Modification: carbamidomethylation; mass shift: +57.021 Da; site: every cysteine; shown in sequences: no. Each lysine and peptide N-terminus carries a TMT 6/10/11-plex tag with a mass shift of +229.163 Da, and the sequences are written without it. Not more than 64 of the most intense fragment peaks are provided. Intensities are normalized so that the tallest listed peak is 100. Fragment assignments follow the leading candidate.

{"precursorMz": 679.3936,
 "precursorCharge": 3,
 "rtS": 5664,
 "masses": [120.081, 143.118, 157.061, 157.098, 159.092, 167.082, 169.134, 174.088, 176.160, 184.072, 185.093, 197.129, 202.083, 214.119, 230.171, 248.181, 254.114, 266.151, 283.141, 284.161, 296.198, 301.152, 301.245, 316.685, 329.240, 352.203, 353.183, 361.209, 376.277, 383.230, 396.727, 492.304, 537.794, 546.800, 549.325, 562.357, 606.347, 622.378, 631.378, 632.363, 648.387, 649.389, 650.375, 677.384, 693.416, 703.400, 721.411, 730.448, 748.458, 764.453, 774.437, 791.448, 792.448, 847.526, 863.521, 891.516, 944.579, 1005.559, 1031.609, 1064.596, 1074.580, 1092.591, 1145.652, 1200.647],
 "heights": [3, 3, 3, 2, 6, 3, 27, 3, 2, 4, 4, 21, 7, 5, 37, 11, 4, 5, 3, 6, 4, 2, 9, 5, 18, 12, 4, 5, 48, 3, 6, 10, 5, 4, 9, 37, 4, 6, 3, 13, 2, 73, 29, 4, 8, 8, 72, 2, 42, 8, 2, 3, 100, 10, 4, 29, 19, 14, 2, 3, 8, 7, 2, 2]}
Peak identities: 792.45 -> b6; 649.39 -> y3; 721.41 -> b5; 376.28 -> y1; 748.46 -> y4; 230.17 -> whole tag; 562.36 -> y2; 650.38 -> b4; 891.52 -> b7; 169.13 -> PV-CO internal; 197.13 -> PV internal; 944.58 -> y6; 329.24 -> b1; 1005.56 -> b8; 632.36 -> b4-H2O; 492.30 -> b2; 847.53 -> y5; 549.33 -> b3; 301.25 -> a1; 693.42 -> a5; 764.45 -> a6; 1074.58 -> b9-H2O; 703.40 -> b5-H2O; 202.08 -> NS internal; 1092.59 -> b9; 622.38 -> a4; 284.16 -> SPV internal; 159.09 -> Imm-W; 316.69 -> y3-NH3++; 214.12 -> VN internal; 266.15 -> SPV-H2O internal; 185.09 -> SP internal; 184.07 -> NS-H2O internal; 296.20 -> PVV internal; 863.52 -> a7; 631.38 -> y3-H2O; 1064.60 -> a9; 383.23 -> SPVV internal; 167.08 -> SP-H2O internal; 283.14 -> VNS-H2O internal; 174.09 -> NS-CO internal; 157.10 -> SP-CO internal; 730.45 -> y4-H2O; 1031.61 -> y7; 774.44 -> b6-H2O; 1145.65 -> y8; 301.15 -> VNS internal
Peptide candidates:
- VYGTAAVNSPVVSWK: secure
Mods: only the fixed ones; Chemical formula: C89[13C]8H152N20[15N]2O25; Error: +4.0 ppm; Precursor neutral mass: 2035.159 Da

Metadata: The biological source of the sample is Mus musculus. Sample details: material: spinal cord, Triton X-100 insoluble fraction; extract: 0.5% Triton X-100 insoluble fraction. The digestion used trypsin. Instrument: Orbitrap Fusion Lumos.